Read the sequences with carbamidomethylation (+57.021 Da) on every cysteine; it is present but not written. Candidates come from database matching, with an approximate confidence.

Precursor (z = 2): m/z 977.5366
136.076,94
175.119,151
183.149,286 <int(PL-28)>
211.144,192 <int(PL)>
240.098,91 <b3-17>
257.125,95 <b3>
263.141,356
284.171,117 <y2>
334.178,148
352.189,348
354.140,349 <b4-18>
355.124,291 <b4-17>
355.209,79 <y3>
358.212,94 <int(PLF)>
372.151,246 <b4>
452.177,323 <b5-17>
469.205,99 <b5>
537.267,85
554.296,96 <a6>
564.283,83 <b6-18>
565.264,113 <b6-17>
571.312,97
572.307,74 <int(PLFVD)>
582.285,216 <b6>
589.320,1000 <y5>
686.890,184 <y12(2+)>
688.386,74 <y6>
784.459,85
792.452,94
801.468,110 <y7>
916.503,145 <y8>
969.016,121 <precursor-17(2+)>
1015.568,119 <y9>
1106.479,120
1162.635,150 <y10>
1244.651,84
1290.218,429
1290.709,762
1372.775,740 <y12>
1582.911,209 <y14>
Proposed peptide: QGADPLPLFVDLVPHAHK
Estimated confidence: very likely, 90%
Mods: none
Monoisotopic mass: 1953.0472 Da
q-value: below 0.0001
Protein match: Uncharacterized protein (MXAN_4180, Q1D4R8)
Location: 345-362

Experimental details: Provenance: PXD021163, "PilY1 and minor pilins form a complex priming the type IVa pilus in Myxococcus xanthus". The sample is from Myxococcus xanthus DK 1622. The proteins underwent trypsin digestion. Instrument: Q Exactive.